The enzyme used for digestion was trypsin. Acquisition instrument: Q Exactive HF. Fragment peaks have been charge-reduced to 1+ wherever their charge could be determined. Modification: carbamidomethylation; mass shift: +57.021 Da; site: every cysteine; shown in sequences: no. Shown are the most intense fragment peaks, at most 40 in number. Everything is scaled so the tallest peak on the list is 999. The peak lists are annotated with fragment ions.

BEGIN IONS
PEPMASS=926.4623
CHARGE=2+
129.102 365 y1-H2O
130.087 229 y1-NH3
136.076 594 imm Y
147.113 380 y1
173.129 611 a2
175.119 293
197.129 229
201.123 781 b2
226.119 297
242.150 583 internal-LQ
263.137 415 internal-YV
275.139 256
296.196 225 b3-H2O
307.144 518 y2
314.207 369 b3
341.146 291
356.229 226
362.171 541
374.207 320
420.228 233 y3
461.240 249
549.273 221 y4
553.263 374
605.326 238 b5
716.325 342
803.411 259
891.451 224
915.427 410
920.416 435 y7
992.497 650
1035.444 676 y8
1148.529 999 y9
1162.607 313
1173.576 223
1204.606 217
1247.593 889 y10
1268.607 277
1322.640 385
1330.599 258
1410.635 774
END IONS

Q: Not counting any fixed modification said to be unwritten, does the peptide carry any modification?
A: No, nothing to report.

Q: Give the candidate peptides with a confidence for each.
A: SLLQYVLDNQEEICK
P(correct): 99%
Not ruled out: none found

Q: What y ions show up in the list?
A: y1, y2, y3, y4, y7, y8, y9 and y10.

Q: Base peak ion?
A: m/z 1148.529 is y9: the last 9 residues (LDNQEEICK), charge 1+.

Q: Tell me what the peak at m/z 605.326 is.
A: The m/z 605.326 peak is b5, meaning the first 5 residues (SLLQY), charge 1+.